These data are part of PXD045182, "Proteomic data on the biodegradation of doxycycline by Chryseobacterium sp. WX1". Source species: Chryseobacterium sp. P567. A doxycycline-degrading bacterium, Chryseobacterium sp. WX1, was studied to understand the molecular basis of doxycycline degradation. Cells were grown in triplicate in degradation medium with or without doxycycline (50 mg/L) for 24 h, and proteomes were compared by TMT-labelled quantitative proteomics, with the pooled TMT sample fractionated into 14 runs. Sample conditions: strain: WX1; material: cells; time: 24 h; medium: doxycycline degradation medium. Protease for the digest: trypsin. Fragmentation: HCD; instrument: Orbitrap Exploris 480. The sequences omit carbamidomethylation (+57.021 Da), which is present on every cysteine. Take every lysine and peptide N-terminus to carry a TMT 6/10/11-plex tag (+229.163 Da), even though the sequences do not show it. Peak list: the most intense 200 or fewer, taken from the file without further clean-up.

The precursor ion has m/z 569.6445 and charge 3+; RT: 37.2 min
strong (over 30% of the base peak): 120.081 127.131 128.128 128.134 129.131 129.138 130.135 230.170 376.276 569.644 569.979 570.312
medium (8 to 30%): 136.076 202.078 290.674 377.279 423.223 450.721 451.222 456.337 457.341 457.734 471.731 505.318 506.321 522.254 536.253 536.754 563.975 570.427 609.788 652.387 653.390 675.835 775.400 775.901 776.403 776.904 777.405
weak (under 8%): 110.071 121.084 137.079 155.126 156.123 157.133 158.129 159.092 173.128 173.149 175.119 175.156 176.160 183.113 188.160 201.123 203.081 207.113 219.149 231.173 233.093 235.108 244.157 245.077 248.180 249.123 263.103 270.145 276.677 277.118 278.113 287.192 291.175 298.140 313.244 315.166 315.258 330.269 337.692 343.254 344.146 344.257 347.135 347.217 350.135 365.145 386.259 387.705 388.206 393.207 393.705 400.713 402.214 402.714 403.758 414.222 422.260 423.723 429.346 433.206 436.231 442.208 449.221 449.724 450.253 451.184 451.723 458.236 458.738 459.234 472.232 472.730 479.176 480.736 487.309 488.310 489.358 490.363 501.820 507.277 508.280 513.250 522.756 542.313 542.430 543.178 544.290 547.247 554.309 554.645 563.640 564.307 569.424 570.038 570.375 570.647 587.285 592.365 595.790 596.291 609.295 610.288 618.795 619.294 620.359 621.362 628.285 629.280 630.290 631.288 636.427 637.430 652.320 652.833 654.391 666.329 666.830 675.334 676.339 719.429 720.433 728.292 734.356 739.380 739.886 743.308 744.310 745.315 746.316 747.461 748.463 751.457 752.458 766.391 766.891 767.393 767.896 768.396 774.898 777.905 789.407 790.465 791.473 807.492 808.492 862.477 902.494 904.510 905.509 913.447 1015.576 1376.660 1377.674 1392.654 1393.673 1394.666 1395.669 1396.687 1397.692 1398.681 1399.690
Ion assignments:
- 376.276: y1
- 489.358: y2
- 636.427: y3
- 402.214: y4++
- 544.290: y7++
- 287.192: b1
- 450.253: b2
- 507.277: b3
- 620.359: b4
- 719.429: b5
- 790.465: b6
- 904.510: b7
- 393.207: y4-H2O++
- 450.721: y5-NH3++
- 422.260: a2
- 592.365: a4
- 563.640: precursor-H2O+++
- 563.975: precursor-NH3+++
- 569.644: precursor+++
- 120.081: immonium F
- 136.076: immonium Y
- 230.170: cleaved tag
- 127.131: tag reporter
- 128.128: tag reporter
- 128.134: tag reporter
- 129.131: tag reporter
- 129.138: tag reporter
- 130.135: tag reporter
- 121.084: immonium F isotope
- 137.079: immonium Y isotope
- 231.173: cleaved tag isotope
- 377.279: y1 isotope
- 393.705: y4-H2O++ isotope
- 402.714: y4++ isotope
- 451.222: y5-NH3++ isotope
- 451.723: y5-NH3++ 2nd isotope
- 490.363: y2 isotope
- 508.280: b3 isotope
- 564.307: precursor-NH3+++ isotope
- 569.979: precursor+++ isotope
- 570.312: precursor+++ 2nd isotope
- 570.647: precursor+++ 3rd isotope
- 621.362: b4 isotope
- 637.430: y3 isotope
- 720.433: b5 isotope
- 791.473: b6 isotope
- 905.509: b7 isotope
Likeliest peptide: GYGIVANEFIK with a calcium ion in place of two protons (+37.947 Da) (unlocalised) [strong]
Protein match: G-D-S-L family lipolytic protein (EU348_18175, A0A411DRJ9)